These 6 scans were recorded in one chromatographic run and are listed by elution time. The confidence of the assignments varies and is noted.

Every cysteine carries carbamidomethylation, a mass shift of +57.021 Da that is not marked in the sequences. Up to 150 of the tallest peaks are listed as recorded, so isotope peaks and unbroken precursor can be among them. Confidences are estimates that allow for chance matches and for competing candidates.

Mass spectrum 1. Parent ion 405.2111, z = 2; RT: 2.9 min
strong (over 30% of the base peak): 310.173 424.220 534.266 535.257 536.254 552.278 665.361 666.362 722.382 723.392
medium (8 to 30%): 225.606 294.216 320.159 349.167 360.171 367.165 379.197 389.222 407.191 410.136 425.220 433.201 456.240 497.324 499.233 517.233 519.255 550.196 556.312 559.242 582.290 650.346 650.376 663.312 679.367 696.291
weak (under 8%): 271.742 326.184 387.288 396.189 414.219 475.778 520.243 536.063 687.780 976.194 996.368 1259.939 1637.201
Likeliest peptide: SGIQNYK
Assignment confidence: confident, 99%
Runners-up: nothing close
Peak assignments: [(310.173, "y2"), (407.191, "y3-NH3"), (424.220, "y3"), (425.220, "y3 isotope"), (519.255, "internal IQNY"), (534.266, "y4-H2O"), (535.257, "y4-NH3"), (552.278, "y4"), (663.312, "b6"), (665.361, "y5"), (666.362, "y5 isotope"), (722.382, "y6")]

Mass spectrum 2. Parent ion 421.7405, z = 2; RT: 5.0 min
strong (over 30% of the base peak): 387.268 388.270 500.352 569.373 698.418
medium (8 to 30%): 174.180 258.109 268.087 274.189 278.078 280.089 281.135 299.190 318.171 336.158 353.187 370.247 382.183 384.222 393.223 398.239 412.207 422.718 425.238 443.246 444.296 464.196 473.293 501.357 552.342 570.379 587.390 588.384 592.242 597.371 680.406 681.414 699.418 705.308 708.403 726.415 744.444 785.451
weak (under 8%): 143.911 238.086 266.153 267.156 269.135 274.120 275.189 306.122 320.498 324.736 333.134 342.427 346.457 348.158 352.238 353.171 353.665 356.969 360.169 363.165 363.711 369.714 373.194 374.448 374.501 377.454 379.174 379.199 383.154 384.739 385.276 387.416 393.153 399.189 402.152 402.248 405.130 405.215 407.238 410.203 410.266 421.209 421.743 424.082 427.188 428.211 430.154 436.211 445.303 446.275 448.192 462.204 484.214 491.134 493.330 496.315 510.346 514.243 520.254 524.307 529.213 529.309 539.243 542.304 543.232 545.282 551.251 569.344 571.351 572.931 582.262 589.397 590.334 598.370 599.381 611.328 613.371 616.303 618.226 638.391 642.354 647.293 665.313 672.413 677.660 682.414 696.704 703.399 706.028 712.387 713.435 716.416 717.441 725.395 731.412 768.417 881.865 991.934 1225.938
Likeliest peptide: not identified

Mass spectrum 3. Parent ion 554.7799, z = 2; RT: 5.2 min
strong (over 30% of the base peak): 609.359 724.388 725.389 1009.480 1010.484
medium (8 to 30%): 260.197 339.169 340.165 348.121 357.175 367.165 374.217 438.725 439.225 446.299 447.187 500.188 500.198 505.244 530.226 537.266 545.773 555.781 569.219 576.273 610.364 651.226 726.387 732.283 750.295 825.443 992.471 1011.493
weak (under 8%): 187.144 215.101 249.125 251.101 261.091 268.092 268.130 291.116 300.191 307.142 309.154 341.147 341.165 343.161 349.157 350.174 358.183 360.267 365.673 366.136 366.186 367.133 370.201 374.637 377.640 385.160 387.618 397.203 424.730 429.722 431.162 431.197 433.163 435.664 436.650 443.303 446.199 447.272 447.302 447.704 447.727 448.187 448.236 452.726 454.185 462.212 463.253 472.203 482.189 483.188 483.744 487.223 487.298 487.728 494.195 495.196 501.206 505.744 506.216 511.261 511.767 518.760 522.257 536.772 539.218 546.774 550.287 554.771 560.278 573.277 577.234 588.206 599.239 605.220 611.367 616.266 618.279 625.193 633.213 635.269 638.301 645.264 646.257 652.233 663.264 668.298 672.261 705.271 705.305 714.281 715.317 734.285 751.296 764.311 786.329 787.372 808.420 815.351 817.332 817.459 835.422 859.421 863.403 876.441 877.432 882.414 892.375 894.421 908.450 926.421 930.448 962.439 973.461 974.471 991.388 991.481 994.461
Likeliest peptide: VDS[-18.0106]TDYSVLK
Assignment confidence: leaning, 70%
Runners-up: VDST[-18.0106]DYSVLK, doubtful, 20%
These differ only in where the modification sits.
Peak assignments for the leading candidate: [(215.101, "b2"), (251.101, "internal YS"), (260.197, "y2"), (300.191, "internal SVL"), (367.165, "b4-H2O"), (438.725, "y8-H2O++"), (439.225, "y8-H2O++ isotope"), (446.299, "y4"), (447.302, "y4 isotope"), (447.727, "y8++"), (463.253, "internal YSVL"), (472.203, "a5"), (482.189, "b5-H2O"), (500.198, "b5"), (501.206, "b5 isotope"), (505.244, "y9++"), (505.744, "y9++ isotope"), (545.773, "p-H2O++"), (609.359, "y5"), (610.364, "y5 isotope"), (611.367, "y5 2nd isotope"), (635.269, "a6"), (663.264, "b6"), (724.388, "y6"), (725.389, "y6 isotope"), (726.387, "y6 2nd isotope"), (732.283, "b7-H2O"), (750.295, "b7"), (751.296, "b7 isotope"), (808.420, "y7-NH3"), (825.443, "y7"), (876.441, "y8-H2O"), (877.432, "y8-NH3"), (962.439, "b9"), (991.481, "y9-H2O"), (992.471, "y9-NH3"), (1009.480, "y9"), (1010.484, "y9 isotope"), (1011.493, "y9 2nd isotope")]

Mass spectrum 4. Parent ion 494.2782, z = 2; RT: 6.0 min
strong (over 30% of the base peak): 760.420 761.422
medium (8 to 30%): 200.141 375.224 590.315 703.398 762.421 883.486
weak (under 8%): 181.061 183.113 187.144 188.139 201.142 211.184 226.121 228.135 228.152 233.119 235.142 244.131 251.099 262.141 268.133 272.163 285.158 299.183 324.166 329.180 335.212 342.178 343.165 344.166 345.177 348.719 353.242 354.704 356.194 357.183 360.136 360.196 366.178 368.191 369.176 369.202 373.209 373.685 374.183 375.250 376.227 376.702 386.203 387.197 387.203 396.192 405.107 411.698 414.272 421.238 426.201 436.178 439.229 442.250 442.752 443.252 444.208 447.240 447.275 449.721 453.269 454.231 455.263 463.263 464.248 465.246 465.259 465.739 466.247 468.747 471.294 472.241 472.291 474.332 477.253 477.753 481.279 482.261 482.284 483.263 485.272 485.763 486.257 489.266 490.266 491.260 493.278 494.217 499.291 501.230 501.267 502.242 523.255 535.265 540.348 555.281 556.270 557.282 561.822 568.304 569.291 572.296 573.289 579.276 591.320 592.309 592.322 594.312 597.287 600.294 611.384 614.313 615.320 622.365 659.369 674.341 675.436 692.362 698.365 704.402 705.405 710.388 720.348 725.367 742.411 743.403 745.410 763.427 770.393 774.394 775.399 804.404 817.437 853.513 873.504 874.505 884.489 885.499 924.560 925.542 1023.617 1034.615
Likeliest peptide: NIGLTNLDK
Assignment confidence: confident, 99%
Runners-up: nothing close
Peak assignments: [(200.141, "a2"), (201.142, "a2 isotope"), (228.135, "b2"), (244.131, "y2-H2O"), (262.141, "y2"), (268.133, "b3-NH3"), (272.163, "internal GLT"), (285.158, "b3"), (329.180, "internal LTN"), (375.224, "y3"), (376.227, "y3 isotope"), (386.203, "internal GLTN"), (387.203, "internal GLTN isotope"), (444.208, "internal TNLD"), (471.294, "a5"), (472.241, "y4-NH3"), (481.279, "b5-H2O"), (482.261, "b5-NH3"), (483.263, "b5-NH3 isotope"), (485.272, "p-H2O++"), (485.763, "p-NH3++"), (489.266, "y4"), (490.266, "y4 isotope"), (499.291, "b5"), (573.289, "y5-NH3"), (590.315, "y5"), (591.320, "y5 isotope"), (592.322, "y5 2nd isotope"), (703.398, "y6"), (704.402, "y6 isotope"), (705.405, "y6 2nd isotope"), (742.411, "y7-H2O"), (743.403, "y7-NH3"), (760.420, "y7"), (761.422, "y7 isotope"), (762.421, "y7 2nd isotope"), (763.427, "y7 3rd isotope"), (873.504, "y8"), (874.505, "y8 isotope")]

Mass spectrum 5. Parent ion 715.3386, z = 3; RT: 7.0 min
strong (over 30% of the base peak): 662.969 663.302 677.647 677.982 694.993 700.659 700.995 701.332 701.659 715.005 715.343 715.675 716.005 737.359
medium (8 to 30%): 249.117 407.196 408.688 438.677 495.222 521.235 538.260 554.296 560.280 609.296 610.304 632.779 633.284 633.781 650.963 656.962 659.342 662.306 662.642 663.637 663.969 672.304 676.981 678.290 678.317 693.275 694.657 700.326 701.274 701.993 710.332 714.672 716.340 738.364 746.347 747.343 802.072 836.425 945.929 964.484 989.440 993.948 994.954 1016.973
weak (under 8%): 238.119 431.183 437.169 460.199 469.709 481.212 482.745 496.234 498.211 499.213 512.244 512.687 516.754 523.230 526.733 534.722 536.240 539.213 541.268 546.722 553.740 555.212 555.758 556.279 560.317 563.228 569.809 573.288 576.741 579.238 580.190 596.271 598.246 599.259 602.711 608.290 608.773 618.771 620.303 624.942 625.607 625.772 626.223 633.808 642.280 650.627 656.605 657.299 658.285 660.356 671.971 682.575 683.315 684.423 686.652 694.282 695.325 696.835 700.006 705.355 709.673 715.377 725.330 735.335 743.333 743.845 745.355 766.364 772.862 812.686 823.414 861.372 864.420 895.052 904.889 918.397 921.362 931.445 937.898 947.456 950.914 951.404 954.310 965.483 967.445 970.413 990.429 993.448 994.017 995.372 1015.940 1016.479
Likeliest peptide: IPQSENPATAFQVQANNYK + an aluminium ion in place of three protons (+23.958 Da) (site open)
Assignment confidence: fairly confident, 90%
Runners-up: nothing close
Peak assignments: [(407.196, "y3-NH3"), (482.745, "y8++"), (521.235, "y4-NH3"), (538.260, "y4"), (556.279, "y9++"), (579.238, "b5"), (609.296, "y5"), (610.304, "y5 isotope"), (633.808, "y11-NH3++"), (677.647, "y18+++"), (677.982, "y18+++ isotope"), (678.317, "y18+++ 2nd isotope"), (693.275, "b6"), (694.282, "b6 isotope"), (709.673, "p-NH3+++"), (737.359, "y6"), (738.364, "y6 isotope"), (836.425, "y7"), (861.372, "b8"), (947.456, "y8-NH3"), (964.484, "y8"), (965.483, "y8 isotope"), (967.445, "y17++")]

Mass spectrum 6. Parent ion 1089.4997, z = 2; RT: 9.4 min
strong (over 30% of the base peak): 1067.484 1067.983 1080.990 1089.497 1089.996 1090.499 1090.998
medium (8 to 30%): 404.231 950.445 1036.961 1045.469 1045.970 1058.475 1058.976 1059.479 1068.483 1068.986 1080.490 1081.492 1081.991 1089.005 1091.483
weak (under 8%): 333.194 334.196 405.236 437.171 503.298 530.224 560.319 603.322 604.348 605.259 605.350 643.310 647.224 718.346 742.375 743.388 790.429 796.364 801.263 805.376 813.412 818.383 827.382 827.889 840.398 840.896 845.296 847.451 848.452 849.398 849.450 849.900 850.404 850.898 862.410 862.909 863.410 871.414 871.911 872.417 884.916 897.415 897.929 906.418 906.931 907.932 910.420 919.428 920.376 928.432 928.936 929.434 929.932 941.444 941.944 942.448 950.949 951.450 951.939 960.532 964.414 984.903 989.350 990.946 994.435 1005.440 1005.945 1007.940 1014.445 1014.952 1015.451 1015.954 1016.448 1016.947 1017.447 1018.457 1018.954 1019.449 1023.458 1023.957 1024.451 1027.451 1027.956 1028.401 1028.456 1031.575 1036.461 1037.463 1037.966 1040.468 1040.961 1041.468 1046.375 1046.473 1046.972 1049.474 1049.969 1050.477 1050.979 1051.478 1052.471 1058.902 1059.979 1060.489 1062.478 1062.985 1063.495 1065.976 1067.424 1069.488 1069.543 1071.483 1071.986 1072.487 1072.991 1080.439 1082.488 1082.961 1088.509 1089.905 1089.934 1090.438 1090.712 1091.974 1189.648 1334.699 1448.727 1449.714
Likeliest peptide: unassigned

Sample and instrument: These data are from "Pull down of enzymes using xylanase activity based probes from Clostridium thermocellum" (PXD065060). The sample derives from Acetivibrio thermocellus DSM 2360. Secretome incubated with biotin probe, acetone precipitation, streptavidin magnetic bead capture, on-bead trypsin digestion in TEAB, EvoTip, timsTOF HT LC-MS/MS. Recorded for this sample: strain: DSM 2360; material: secretome; medium: MTC medium with cellobiose. The digestion used trypsin. Note that the instrument was timsTOF HT.